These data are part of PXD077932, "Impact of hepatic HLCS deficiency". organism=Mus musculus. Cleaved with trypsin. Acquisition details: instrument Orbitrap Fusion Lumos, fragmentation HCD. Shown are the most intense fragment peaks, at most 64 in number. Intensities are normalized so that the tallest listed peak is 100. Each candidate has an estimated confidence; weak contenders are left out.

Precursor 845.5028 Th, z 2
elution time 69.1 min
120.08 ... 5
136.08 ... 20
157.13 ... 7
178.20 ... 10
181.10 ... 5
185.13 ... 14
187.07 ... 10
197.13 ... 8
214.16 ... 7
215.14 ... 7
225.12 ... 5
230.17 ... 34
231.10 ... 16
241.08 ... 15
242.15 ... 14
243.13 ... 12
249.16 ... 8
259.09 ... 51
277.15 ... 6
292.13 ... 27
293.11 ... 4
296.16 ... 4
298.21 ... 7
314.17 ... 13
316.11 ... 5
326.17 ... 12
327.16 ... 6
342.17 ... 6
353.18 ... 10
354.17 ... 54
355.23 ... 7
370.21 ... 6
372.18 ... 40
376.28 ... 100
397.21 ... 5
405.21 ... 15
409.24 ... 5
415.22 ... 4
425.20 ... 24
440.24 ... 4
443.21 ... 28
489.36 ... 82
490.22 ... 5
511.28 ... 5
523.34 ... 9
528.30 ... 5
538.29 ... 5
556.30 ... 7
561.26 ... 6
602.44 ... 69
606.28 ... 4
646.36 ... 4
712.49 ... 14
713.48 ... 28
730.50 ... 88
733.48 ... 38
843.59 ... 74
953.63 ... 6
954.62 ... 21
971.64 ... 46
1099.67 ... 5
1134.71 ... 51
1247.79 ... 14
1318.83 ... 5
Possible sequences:
* EELALYQIQLLK[TMT6plex] (0.99)
Modifications: a TMT 6/10/11-plex tag on K12
Formula: C76[13C]4H133N16[15N]O22
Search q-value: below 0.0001
Source protein: Bifunctional coenzyme A synthase (Coasy, Q9DBL7)
Residues: 307-318
Species: Mus musculus
Observed mass: 1688.991 Da
Stretches of unproven order: none
Fragment ions: imm. Y (136.08), int(LA-CO) (157.13), int(LA) (185.13), int(QI-CO) (214.16), int(EL-CO) (215.14), int(EL-H2O) (225.12), tag ion (230.17), a2 (231.10), b2-H2O (241.08), int(QI) (242.15), int(EL) (243.13), int(LY-CO) (249.16), b2 (259.09), int(LY) (277.15), int(YQ) (292.13), int(ELA-H2O) (296.16), int(LAL) (298.21), int(ELA) (314.17), b3-H2O (354.17), int(IQL) (355.23), int(QIQ) (370.21), b3 (372.18), y1 (376.28), int(LYQ) (405.21), a4 (415.22), b4-H2O (425.20), b4 (443.21), y2 (489.36), a5 (528.30), b5-H2O (538.29), b5 (556.30), y3 (602.44), y4-H2O (712.49), y4-NH3 (713.48), y4 (730.50), y5 (843.59), y6-NH3 (954.62), y6 (971.64), y7 (1134.71), y8 (1247.79), y9 (1318.83)